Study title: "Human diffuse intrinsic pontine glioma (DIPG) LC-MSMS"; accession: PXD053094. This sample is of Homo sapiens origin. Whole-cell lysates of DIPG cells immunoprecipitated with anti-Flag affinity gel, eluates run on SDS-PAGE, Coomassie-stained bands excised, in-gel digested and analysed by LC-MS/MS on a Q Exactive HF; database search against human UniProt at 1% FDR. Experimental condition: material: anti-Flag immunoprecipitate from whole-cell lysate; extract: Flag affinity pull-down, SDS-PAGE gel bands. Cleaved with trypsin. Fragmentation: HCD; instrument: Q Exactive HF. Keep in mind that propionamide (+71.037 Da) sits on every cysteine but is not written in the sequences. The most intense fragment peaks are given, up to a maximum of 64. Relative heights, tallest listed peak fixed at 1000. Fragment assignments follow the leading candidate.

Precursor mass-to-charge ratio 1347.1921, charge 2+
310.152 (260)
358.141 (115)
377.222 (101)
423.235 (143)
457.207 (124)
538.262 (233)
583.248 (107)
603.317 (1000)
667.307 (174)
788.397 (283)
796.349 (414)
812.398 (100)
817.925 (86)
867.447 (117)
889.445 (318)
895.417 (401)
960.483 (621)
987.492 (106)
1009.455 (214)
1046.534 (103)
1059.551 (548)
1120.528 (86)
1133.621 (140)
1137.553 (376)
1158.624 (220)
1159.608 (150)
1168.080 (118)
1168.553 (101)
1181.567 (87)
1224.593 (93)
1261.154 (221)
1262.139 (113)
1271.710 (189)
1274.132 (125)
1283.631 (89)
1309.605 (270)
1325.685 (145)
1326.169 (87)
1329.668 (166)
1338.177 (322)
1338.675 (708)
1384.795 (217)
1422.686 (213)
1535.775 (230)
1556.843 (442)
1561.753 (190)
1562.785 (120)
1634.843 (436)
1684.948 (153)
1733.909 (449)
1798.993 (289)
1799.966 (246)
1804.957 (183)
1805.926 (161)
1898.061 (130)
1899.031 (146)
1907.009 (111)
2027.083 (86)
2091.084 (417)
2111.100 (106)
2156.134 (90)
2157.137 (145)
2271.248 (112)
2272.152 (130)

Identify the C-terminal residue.
Lysine, i.e. K.

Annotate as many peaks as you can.
377.222	y(3)
603.317	y(5)
788.397	y(7)
889.445	y(8)
960.483	y(9)
1059.551	y(10)
1158.624	y(11)
1271.710	y(12)
1384.795	y(13)
1556.843	y(15)
1684.948	y(16)
1798.993	y(17)
1898.061	y(18)
2027.083	y(19)
2156.134	y(20)
1261.154	y(23)^2
310.152	b(3)
423.235	b(4)
538.262	b(5)
667.307	b(6)
796.349	b(7)
895.417	b(8)
1009.455	b(9)
1137.553	b(10)
1309.605	b(12)
1422.686	b(13)
1535.775	b(14)
1634.843	b(15)
817.925	b(15)^2
1733.909	b(16)
1804.957	b(17)
2091.084	b(20)
1274.132	b(24)^2
1120.528	b(10)-NH3
1338.177	precursor-H2O^2
1338.675	precursor-NH3^2
358.141	int(PEM)
2157.137	y(20) 13C

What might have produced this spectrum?
#1 TAHLDEEVNKGDILVVATGQPEMVK: 99%

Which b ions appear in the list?
b3, b4, b5, b6, b7, b8, b9, b10, b12, b13, b14, b15, b16, b17, b20 and b24.

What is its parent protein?
C-1-tetrahydrofolate synthase, cytoplasmic (MTHFD1, P11586), residues 199 to 223.